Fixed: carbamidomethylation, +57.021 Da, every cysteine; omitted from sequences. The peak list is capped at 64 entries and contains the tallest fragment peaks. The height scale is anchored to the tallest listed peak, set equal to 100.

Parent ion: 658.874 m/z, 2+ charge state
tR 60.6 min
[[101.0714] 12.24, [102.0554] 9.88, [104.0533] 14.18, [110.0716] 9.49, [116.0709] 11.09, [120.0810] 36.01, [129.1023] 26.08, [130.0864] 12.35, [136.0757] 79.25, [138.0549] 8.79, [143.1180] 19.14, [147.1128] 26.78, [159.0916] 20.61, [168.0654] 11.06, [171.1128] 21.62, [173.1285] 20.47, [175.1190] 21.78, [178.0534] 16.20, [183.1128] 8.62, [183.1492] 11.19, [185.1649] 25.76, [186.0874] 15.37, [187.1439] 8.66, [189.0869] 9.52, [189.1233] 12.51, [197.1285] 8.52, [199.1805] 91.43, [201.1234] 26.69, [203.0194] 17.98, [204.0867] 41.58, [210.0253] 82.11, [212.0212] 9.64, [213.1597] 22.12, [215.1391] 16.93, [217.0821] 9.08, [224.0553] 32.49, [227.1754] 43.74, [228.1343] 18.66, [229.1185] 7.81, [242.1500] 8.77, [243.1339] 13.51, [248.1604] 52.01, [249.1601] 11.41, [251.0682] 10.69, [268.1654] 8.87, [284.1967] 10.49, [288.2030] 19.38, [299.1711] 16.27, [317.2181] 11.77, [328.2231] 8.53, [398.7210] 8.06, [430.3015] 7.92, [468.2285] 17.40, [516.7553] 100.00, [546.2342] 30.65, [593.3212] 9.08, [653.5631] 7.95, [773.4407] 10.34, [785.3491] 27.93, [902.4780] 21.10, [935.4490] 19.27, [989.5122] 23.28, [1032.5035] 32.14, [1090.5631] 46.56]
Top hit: ILTSEEDVLGLK (0.90)
Mods: none | Elemental formula: C58H101N13O21 | Theoretical neutral mass: 1315.7235 Da | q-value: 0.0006 | From protein: Dynactin subunit 3 (PLOB_00047906, A0ABN8N2V0) | Taxon: Porites lobata
Fragment matches: y1 +K (147.11); y3 +GL (317.22); y4 +L (430.30); y7 +EDV (773.44); y8 +E (902.48); y9 +S (989.51); y10 +T (1090.56); b2 +IL (227.18); b3 +T (328.22); y1-H2O (129.10); y1-NH3 (130.09); y11-H2O 2+ (593.32); a2 (199.18); internal LGL (284.20); immonium E (102.06)

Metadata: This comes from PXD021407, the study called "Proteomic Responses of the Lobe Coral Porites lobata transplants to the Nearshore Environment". The sample originates from Porites lobata. Sample details: material: coral fragment; extract: host S9 post-mitochondrial protein fraction, tryptic digest. Protease: trypsin. The fragmentation method was HCD, and the measurements were made on Q Exactive.